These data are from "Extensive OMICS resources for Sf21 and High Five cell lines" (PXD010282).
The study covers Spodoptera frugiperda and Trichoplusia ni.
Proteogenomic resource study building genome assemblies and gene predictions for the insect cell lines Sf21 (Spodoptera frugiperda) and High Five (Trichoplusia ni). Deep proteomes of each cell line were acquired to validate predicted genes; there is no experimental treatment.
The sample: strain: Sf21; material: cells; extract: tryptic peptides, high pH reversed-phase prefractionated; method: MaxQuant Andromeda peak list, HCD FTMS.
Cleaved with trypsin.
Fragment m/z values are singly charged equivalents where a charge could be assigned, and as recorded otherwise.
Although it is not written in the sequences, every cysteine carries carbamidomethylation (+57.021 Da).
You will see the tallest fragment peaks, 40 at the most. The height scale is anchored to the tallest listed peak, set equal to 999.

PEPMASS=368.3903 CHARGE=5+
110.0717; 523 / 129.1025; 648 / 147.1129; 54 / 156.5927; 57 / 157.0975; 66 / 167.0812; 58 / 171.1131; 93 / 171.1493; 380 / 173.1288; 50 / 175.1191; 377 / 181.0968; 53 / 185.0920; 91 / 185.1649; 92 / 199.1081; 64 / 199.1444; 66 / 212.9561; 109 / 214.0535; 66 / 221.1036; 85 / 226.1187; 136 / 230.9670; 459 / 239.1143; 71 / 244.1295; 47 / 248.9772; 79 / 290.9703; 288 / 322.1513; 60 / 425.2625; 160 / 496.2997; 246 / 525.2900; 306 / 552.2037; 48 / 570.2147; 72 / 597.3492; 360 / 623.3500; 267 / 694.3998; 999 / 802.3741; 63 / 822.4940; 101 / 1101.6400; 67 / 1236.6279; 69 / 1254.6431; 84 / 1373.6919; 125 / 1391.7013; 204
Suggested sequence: VVTM[+15.9949]HTDTDKPTALHR
Assignment confidence: high
Competing matches: n/a
Mods: oxidation on M4
Chemical formula: C77H128N24O26S
Calculated monoisotopic mass: 1836.9152 Da
Error: -0.1 ppm
Bonds covered: 10 of 15
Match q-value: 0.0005
Neutral mass: 1836.915 Da
Peak labels:
694.3998: y6+
110.0717: imm H
171.1493: a2+
175.1191: y1+
597.3492: y5+
496.2997: y4+
1391.7013: y12+
425.2625: y3+
1373.6919: y12-H2O+
822.4940: y7+
171.1131: PT-CO internal
221.1036: HT-H2O internal
1254.6431: y11+
239.1143: HT internal
1236.6279: y11-H2O+
199.1444: b2+
199.1081: PT internal
156.5927: y2++
181.0968: PT-H2O internal
244.1295: DK internal